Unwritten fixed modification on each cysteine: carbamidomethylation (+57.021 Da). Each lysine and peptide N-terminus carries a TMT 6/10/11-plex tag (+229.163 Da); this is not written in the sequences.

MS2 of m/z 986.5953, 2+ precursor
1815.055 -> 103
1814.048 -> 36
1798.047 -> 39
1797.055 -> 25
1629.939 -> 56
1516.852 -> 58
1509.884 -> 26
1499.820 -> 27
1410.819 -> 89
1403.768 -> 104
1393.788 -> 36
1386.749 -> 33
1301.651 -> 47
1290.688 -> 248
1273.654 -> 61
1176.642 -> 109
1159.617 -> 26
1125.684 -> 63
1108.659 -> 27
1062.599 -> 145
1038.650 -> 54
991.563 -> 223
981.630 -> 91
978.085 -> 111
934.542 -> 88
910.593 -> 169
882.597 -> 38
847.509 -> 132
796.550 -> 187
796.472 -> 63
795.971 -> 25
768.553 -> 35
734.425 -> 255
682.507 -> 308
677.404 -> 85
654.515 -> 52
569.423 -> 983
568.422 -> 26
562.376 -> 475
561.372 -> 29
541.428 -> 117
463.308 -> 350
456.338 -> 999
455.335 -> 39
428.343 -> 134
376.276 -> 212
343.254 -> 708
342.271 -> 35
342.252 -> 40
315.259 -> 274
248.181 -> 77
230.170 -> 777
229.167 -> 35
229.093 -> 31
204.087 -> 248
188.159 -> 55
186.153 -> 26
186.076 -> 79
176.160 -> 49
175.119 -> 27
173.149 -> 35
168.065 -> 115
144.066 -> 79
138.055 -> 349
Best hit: LLLINNAGSLGDVSK (99%)
Modifications: only the fixed ones; Elemental formula: C82[13C]8H156N20[15N]2O26; Calculated monoisotopic mass: 1971.1770 Da; Precursor error: -0.5 ppm; Matched intensity: 83%; Backbone bonds with an ion: 14 of 14; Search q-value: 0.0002; Source protein: Sepiapterin reductase (SPR, P35270); Residues: 95-109; Taxon: Homo sapiens; Observed mass: 1971.176 Da
Labelled peaks:
- y1, 376.276
- y2, 463.308
- y3, 562.376
- y4, 677.404
- y5, 734.425
- y6, 847.509
- y7, 934.542
- y8, 991.563
- y9, 1062.599
- y10, 1176.642
- y11, 1290.688
- y12, 1403.768
- y13, 1516.852
- y14, 1629.939
- b1, 343.254
- b2, 456.338
- b3, 569.423
- b4, 682.507
- b5, 796.550
- b6, 910.593
- b7, 981.630
- b8, 1038.650
- b9, 1125.684
- b12, 1410.819
- b13, 1509.884
- y10-NH3, 1159.617
- y11-NH3, 1273.654
- y12-NH3, 1386.749
- y13-NH3, 1499.820
- b9-NH3, 1108.659
- b12-NH3, 1393.788
- a1, 315.259
- a2, 428.343
- a3, 541.428
- a4, 654.515
- a5, 768.553
- a6, 882.597
- prec-NH3++, 978.085
- int(NN), 229.093
- tag ion, 230.170

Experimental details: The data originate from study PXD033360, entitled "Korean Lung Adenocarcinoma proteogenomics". Origin (species): Homo sapiens. The sample: material: lung tissue; clinical group: never-smoker lung adenocarcinoma without EGFR or ALK alteration; extract: tryptic peptides, high-pH reversed-phase fraction, global proteome; fraction: 3. Protease used: trypsin. Acquired on Q Exactive with HCD.